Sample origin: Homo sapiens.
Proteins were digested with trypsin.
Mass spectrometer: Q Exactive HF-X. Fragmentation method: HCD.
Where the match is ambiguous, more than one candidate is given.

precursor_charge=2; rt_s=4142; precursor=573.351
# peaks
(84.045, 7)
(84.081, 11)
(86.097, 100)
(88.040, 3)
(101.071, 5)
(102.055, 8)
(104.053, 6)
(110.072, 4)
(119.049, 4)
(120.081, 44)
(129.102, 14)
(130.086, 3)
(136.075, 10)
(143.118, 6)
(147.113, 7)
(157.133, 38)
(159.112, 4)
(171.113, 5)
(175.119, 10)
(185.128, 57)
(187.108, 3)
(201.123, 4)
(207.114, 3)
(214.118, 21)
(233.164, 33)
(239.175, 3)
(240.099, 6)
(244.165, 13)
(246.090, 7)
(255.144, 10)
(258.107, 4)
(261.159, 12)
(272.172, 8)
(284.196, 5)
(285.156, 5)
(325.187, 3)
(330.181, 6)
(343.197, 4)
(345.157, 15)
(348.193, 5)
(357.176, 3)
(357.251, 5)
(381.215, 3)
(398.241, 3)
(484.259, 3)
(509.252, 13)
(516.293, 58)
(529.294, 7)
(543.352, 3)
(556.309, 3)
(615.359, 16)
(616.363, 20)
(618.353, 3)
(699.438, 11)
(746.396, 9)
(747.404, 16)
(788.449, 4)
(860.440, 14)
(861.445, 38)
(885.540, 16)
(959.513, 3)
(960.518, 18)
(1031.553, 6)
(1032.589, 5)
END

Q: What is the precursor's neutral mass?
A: It comes to 1144.687 Da, via (m/z − 1.00728) × 2.

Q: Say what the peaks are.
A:
m/z 147.113: y1 +K
m/z 244.165: y2 +P
m/z 357.251: y3 +L
m/z 543.352: y5 +SV
m/z 699.438: y7 +GV
m/z 885.540: y9 +SV
m/z 261.159: b2 +IF
m/z 348.193: b3 +S
m/z 129.102: y1-H2O
m/z 130.086: y1-NH3
m/z 330.181: b3-H2O
m/z 233.164: a2
m/z 343.197: internal SVGV
m/z 84.081: imm(K-NH3)
m/z 86.097: imm(L/I)
m/z 120.081: imm(F)

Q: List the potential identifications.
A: IFSVGVSVLPK
How sure: 0.99

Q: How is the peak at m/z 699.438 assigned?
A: m/z 699.438 represents y7, namely the last 7 residues (GVSVLPK), charge 1+.

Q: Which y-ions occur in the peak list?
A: y1, y2, y3, y5, y7 and y9.

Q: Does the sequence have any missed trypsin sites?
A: Zero missed sites.

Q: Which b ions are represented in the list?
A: b2 and b3.